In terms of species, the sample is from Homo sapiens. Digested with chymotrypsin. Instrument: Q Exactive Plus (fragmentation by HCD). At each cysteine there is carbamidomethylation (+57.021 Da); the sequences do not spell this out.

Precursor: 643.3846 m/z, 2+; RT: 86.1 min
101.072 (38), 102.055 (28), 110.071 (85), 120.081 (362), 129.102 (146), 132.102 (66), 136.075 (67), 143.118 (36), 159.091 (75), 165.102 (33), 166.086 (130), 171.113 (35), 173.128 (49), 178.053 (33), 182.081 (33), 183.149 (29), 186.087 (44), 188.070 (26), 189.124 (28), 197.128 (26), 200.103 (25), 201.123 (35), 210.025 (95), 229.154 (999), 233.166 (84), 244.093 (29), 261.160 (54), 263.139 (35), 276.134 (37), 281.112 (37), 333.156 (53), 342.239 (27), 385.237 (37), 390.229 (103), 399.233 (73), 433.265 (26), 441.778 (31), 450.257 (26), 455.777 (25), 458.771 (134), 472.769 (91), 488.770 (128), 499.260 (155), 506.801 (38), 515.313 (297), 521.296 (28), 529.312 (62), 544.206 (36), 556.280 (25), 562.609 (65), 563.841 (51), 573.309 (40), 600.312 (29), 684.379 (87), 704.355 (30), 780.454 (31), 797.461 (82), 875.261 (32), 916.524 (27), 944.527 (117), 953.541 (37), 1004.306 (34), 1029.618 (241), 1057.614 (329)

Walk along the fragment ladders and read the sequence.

Precursor m/z 643.3846, charge 2+, neutral mass 1284.755 Da.

From a start of water plus a proton (19.018), the y ions read from the C-terminal end:
y1 132.102: +113.084 = L/I
y2 229.154: +97.052 = P
y3 342.239: +113.085 = L/I
From the last y ion to the whole peptide (MH+): 943.52 = residues left unassigned

Beginning at a proton (1.007), read the b ions from the N-terminus:
b? 499.260: +498.253 = residues left unassigned
b? 556.280: +57.020 = G
b? 684.379: +128.099 = K
b? 797.461: +113.082 = L/I
b? 944.527: +147.066 = F
b? 1057.614: +113.087 = L/I
Interval from the last b ion to the full peptide (MH+ less H2O): 210.14 = a mass that would fit L/I + P

These steps get as far as [498.253]GKLFLPL, leaving the gaps open. I and L are not distinguished.

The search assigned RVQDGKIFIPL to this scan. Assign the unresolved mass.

RVQD weighs 498.255, for the gap of 498.253.
Whole peptide: calculated 1284.755 Da, measured 1284.755.

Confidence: very high, 99%
What each peak is:
101.072 Q immonium
120.081 F immonium
132.102 y1
229.154 y2
233.166 internal IF-CO
244.093 internal QD
261.160 internal IF
342.239 y3
390.229 b7-H2O^2
399.233 b7^2
472.769 b8^2
499.260 b4
506.801 y9-H2O^2
529.312 b9^2
556.280 b5
684.379 b6
797.461 b7
944.527 b8
1029.618 a9
1057.614 b9